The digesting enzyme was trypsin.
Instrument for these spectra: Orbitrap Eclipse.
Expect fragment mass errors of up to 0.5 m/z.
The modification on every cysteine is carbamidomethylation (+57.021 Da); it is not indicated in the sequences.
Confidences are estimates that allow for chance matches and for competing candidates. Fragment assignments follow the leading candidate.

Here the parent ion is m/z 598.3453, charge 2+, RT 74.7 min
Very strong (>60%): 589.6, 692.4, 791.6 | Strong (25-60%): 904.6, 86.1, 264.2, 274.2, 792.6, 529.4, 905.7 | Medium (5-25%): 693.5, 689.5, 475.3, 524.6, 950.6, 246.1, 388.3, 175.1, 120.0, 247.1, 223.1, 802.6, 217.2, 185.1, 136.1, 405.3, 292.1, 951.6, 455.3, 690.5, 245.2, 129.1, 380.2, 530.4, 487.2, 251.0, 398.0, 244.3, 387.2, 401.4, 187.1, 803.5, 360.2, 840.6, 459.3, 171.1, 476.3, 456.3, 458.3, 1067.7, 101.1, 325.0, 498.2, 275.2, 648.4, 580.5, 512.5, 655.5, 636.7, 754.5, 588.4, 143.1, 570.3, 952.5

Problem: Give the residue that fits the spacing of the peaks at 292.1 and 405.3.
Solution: With a residue mass of 113.1, leucine or isoleucine (L/I) matches the gap of 113.2.

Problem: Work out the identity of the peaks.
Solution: {"parent-H2O²⁺": 589.6, "y5": 692.4, "y6": 791.6, "y7": 904.6, "L/I immonium": 86.1, "a2": 264.2, "b2-H2O": 274.2, "y6 13C": 792.6, "y4": 529.4, "y7 13C": 905.7, "y5 13C": 693.5, "b3-NH3": 388.3, "y1": 175.1, "Y immonium": 136.1, "b3": 405.3, "b2": 292.1, "y4 13C": 530.4, "b4-NH3": 487.2, "b3-H2O": 387.2, "y3": 401.4, "y8": 1067.7, "a1": 101.1}

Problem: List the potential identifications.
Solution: QYIVYQLLR
Certainty: 99%

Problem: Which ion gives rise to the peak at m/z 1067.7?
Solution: m/z 1067.7: y8, the last 8 residues (YIVYQLLR), charge 1+.

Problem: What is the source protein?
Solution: Mitogen-activated protein kinase (TGME49_233010, S8GK09), residues 114 to 122.

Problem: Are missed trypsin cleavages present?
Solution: Zero missed sites.

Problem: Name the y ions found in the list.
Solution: y1, y3, y4, y5, y6, y7 and y8.